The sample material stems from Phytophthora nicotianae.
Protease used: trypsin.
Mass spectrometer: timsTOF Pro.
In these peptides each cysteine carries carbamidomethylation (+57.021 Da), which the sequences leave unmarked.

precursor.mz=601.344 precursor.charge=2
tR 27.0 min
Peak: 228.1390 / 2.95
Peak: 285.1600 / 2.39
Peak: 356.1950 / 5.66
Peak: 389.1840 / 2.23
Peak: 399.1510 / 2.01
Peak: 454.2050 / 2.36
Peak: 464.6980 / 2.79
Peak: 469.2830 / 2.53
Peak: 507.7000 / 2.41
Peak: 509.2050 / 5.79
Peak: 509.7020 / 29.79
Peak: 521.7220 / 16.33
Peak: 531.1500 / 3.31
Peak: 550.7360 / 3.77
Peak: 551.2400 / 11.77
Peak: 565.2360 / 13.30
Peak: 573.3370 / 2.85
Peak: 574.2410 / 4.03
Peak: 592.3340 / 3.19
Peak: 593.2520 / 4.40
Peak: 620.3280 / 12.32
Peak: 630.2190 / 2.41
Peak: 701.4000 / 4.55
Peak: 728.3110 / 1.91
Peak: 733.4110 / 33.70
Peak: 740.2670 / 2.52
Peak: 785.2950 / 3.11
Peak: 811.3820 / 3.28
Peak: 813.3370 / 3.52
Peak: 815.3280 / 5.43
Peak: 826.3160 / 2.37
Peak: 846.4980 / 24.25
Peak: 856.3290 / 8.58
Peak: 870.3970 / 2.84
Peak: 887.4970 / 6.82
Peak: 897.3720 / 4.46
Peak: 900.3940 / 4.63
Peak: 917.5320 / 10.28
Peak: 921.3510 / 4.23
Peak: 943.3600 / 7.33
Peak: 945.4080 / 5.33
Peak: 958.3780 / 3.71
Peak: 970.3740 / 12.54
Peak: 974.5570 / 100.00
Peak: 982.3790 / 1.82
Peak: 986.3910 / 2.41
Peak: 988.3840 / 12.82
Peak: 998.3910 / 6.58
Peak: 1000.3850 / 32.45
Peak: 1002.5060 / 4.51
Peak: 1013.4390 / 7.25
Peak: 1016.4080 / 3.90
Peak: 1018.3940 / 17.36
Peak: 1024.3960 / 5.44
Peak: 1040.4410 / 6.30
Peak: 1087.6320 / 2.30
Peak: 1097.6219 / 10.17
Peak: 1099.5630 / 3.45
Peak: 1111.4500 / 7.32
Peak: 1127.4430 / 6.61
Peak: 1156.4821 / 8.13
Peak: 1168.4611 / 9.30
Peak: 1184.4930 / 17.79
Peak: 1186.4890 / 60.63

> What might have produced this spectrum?
NIGAIIITGSDK
Assignment confidence: secure, 99%

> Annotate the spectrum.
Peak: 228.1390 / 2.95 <b2>
Peak: 285.1600 / 2.39 <b3>
Peak: 356.1950 / 5.66 <b4>
Peak: 389.1840 / 2.23 <?>
Peak: 399.1510 / 2.01 <?>
Peak: 454.2050 / 2.36 <?>
Peak: 464.6980 / 2.79 <?>
Peak: 469.2830 / 2.53 <b5>
Peak: 507.7000 / 2.41 <?>
Peak: 509.2050 / 5.79 <?>
Peak: 509.7020 / 29.79 <?>
Peak: 521.7220 / 16.33 <?>
Peak: 531.1500 / 3.31 <?>
Peak: 550.7360 / 3.77 <?>
Peak: 551.2400 / 11.77 <?>
Peak: 565.2360 / 13.30 <?>
Peak: 573.3370 / 2.85 <?>
Peak: 574.2410 / 4.03 <?>
Peak: 592.3340 / 3.19 <precursor-H2O++>
Peak: 593.2520 / 4.40 <?>
Peak: 620.3280 / 12.32 <y6>
Peak: 630.2190 / 2.41 <?>
Peak: 701.4000 / 4.55 <?>
Peak: 728.3110 / 1.91 <?>
Peak: 733.4110 / 33.70 <y7>
Peak: 740.2670 / 2.52 <?>
Peak: 785.2950 / 3.11 <?>
Peak: 811.3820 / 3.28 <?>
Peak: 813.3370 / 3.52 <?>
Peak: 815.3280 / 5.43 <?>
Peak: 826.3160 / 2.37 <?>
Peak: 846.4980 / 24.25 <y8>
Peak: 856.3290 / 8.58 <?>
Peak: 870.3970 / 2.84 <?>
Peak: 887.4970 / 6.82 <?>
Peak: 897.3720 / 4.46 <?>
Peak: 900.3940 / 4.63 <?>
Peak: 917.5320 / 10.28 <y9>
Peak: 921.3510 / 4.23 <?>
Peak: 943.3600 / 7.33 <?>
Peak: 945.4080 / 5.33 <?>
Peak: 958.3780 / 3.71 <?>
Peak: 970.3740 / 12.54 <?>
Peak: 974.5570 / 100.00 <y10>
Peak: 982.3790 / 1.82 <?>
Peak: 986.3910 / 2.41 <?>
Peak: 988.3840 / 12.82 <?>
Peak: 998.3910 / 6.58 <?>
Peak: 1000.3850 / 32.45 <?>
Peak: 1002.5060 / 4.51 <?>
Peak: 1013.4390 / 7.25 <?>
Peak: 1016.4080 / 3.90 <?>
Peak: 1018.3940 / 17.36 <?>
Peak: 1024.3960 / 5.44 <?>
Peak: 1040.4410 / 6.30 <?>
Peak: 1087.6320 / 2.30 <y11>
Peak: 1097.6219 / 10.17 <?>
Peak: 1099.5630 / 3.45 <?>
Peak: 1111.4500 / 7.32 <?>
Peak: 1127.4430 / 6.61 <?>
Peak: 1156.4821 / 8.13 <?>
Peak: 1168.4611 / 9.30 <?>
Peak: 1184.4930 / 17.79 <?>
Peak: 1186.4890 / 60.63 <?>

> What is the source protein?
Probable enoyl-CoA hydratase, mitochondrial (L914_06592, W2NMN3), residues 152 to 163 (other genes whose proteins hold it: 3).